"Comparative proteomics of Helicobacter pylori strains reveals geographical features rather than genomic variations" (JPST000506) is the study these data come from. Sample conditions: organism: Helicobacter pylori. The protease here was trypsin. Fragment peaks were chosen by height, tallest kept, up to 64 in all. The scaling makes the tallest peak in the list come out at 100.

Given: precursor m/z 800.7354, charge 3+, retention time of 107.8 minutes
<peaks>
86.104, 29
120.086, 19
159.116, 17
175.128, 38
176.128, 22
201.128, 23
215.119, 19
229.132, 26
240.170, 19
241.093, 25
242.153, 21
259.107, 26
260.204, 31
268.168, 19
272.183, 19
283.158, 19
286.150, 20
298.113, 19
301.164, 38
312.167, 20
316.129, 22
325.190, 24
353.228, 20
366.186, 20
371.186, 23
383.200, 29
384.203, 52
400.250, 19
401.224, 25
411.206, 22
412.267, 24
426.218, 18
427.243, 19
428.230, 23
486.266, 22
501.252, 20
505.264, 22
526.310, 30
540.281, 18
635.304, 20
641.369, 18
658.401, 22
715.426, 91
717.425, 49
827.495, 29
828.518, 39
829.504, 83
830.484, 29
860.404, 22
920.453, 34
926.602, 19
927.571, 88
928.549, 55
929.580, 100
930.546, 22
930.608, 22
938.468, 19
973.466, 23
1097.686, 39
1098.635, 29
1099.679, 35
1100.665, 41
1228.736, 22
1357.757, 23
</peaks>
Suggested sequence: VSVISHNNSLQTFLDNQQDLK, 90%
Modified residues: none | Elemental formula: C103H166N30O36 | Monoisotopic mass: 2399.2081 Da | Precursor mass error: -9.9 ppm | Bonds covered: 6 of 20 | Residues the ladder does not order: V1-H6, L10-F13, D15-D19, L20-K21
Interpreted peaks: 159.116: a2; 260.204: y2; 268.168: b3-18; 312.167: b6^2; 426.218: b8^2; 486.266: y4-17; 860.404: y7; 920.453: b9-18; 938.468: b9; 973.466: y8